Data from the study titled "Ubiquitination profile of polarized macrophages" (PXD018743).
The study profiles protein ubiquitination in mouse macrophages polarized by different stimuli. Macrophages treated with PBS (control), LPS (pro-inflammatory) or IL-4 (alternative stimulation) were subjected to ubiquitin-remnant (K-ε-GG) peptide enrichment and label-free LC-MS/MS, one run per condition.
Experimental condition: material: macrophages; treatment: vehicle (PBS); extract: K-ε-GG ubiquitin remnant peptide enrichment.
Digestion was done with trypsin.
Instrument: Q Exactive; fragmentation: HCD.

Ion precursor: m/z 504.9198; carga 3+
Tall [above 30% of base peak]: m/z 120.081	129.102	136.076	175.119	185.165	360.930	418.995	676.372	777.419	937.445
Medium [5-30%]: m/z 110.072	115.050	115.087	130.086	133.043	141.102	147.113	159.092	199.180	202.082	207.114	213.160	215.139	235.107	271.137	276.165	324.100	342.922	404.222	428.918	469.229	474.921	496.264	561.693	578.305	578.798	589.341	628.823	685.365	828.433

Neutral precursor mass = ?
Multiplying (m/z − 1.00728) by 3 gives a neutral mass of 1511.738 Da.

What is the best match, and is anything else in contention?
VIEAYC(cam)TSAK(gg)TR (confidence 99%)

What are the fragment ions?
a2+ at 185.165, immonium Y at 136.076, y6+ at 777.419, y5+ at 676.372, y7+ at 937.445, y1+ at 175.119, b2+ at 213.160, immonium C(cam) at 133.043, y4+ at 589.341, y7++ at 469.229, int. YC(cam) at 324.100, y2+ at 276.165, int. AY at 235.107, int. AY-CO at 207.114

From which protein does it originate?
Rho guanine nucleotide exchange factor 7 (Arhgef7, Q9ES28), residues 695 to 706.

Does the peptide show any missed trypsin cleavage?
None were missed.